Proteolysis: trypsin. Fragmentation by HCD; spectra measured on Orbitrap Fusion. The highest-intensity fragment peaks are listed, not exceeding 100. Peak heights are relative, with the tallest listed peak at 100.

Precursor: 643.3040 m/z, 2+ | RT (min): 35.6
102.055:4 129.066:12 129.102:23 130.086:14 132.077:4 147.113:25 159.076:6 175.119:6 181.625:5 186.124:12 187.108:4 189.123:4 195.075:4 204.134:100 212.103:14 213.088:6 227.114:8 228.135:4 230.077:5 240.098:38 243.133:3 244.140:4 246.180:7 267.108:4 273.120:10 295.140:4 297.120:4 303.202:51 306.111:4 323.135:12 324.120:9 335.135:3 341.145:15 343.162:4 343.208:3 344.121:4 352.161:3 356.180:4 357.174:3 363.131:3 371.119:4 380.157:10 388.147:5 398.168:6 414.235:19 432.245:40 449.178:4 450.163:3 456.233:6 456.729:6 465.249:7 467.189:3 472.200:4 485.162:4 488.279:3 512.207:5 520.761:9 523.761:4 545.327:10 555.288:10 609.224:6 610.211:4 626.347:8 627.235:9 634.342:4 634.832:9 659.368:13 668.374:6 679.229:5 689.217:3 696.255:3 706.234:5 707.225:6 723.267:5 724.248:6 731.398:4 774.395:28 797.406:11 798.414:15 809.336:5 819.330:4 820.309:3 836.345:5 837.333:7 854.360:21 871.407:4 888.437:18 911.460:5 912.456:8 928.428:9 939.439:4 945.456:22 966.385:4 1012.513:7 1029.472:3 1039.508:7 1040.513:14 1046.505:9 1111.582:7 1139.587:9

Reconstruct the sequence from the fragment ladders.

The 2+ precursor ion, m/z 643.3040, has neutral mass 1284.593 Da.

y series, read from the C-terminus, beginning at water plus a proton (19.018):
y1 147.113: +128.095 = K
y2 204.134: +57.021 = G
y3 303.202: +99.068 = V
y4 432.245: +129.043 = E
y5 545.327: +113.082 = L/I
y6 659.368: +114.041 = N
y7 774.395: +115.027 = D
y8 888.437: +114.042 = N
y9 945.456: +57.019 = G
y10 1046.505: +101.049 = T
The last y ion falls 239.10 short of MH+, which corresponds to a gap, left open

b ladder, read from the N-terminal end, beginning with a proton (1.007):
b ion 240.098: +239.091 = a gap, left open
b ion 341.145: +101.047 = T
b ion 398.168: +57.023 = G
b ion 512.207: +114.039 = N
b ion 627.235: +115.028 = D
b ion 854.360: +227.125 = a gap that may be A + R, or L/I + N, or Q + V (this step gives no order)

These singly charged ions give only part of the sequence: {239.091}TGNDNLEVGK. Each L may be isoleucine.

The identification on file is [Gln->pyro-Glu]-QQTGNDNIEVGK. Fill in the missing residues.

239.091 Da is [Gln->pyro-Glu]-QQ, whose residues add up to 239.091.
Its calculated mass is 1284.595 Da, and the precursor gives 1284.593.

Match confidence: 99%
Ions assigned:
imm E	102.055
y(1)-H2O	129.102
y(1)-NH3	130.086
y(1)	147.113
internal TG	159.076
y(2)-H2O	186.124
y(2)-NH3	187.108
y(2)	204.134
a(2)	212.103
internal NI	228.135
internal ND	230.077
b(2)	240.098
internal IE	243.133
internal TGN	273.120
y(3)	303.202
b(3)-H2O	323.135
b(3)-NH3	324.120
b(3)	341.145
internal DNI	343.162
internal NDN	344.121
internal NIE	357.174
b(4)-H2O	380.157
internal TGND	388.147
b(4)	398.168
y(4)-H2O	414.235
y(4)	432.245
internal DNIE	472.200
b(5)	512.207
y(10)^2+	523.761
y(5)	545.327
b(6)-H2O	609.224
b(6)-NH3	610.211
b(6)	627.235
y(6)	659.368
b(7)-H2O	723.267
b(7)-NH3	724.248
y(7)	774.395
b(8)-H2O	836.345
b(8)-NH3	837.333
b(8)	854.360
y(8)-NH3	871.407
y(8)	888.437
y(9)-NH3	928.428
y(9)	945.456
b(9)-NH3	966.385
y(10)-NH3	1029.472
y(10)	1046.505